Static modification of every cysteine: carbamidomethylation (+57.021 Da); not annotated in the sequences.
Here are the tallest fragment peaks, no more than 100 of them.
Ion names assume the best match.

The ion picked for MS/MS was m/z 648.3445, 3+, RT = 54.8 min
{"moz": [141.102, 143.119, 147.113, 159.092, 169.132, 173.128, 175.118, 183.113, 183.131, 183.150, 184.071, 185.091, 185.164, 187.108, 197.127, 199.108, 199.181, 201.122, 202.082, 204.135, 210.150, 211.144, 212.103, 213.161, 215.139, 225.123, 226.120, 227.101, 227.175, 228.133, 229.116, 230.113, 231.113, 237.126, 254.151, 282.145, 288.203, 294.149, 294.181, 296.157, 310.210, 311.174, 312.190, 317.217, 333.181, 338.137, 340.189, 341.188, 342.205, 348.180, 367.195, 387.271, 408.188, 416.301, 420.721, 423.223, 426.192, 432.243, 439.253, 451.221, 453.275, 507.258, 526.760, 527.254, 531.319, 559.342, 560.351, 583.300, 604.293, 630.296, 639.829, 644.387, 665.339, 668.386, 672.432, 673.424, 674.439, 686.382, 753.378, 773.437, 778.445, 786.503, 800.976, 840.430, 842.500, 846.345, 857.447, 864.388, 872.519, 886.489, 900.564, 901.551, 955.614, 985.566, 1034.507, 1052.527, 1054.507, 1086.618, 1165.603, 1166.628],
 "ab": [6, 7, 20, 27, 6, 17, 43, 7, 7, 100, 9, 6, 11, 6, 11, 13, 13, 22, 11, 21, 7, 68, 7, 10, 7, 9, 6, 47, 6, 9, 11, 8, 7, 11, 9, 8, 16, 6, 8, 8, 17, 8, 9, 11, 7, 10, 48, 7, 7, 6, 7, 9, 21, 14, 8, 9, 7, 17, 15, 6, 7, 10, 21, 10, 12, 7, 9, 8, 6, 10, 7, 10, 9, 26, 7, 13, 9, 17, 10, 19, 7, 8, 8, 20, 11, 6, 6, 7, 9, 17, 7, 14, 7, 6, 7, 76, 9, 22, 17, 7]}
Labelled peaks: y1 +R 175.118; y3 +LK 416.301; y4 +D 531.319; y5 +H 668.386; y7 +GD 840.430; y7^2 420.721; y9 +PD 1052.527; y9^2 526.760; y10 +L 1165.603; y10^2 583.300; b2 +PI 211.144; b3 +V 310.210; b4 +E 439.253; b6 +PE 665.339; b7 +I 778.445; y9-H2O 1034.507; a2 183.150; int PEI 340.189; int IVE 342.205
ID: PIVEPEILPDGDHDLKR
Reliability: confident
PTMs: none | Elemental formula: C86H139N23O28 | Theoretical neutral mass: 1942.0160 Da | Precursor error: -2.2 ppm | Intensity explained: 38% | Bonds covered: 11 of 16 | Observed mass: 1942.012 Da | Cleavage: one end was not made by the enzyme | Residues whose order the peaks leave open: P1-I2, P5-E6, P9-D10, G11-D12, L15-K16

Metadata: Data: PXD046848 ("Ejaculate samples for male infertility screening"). Species sampled: Homo sapiens. The protease used was trypsin. The measurements were made on Q Exactive HF.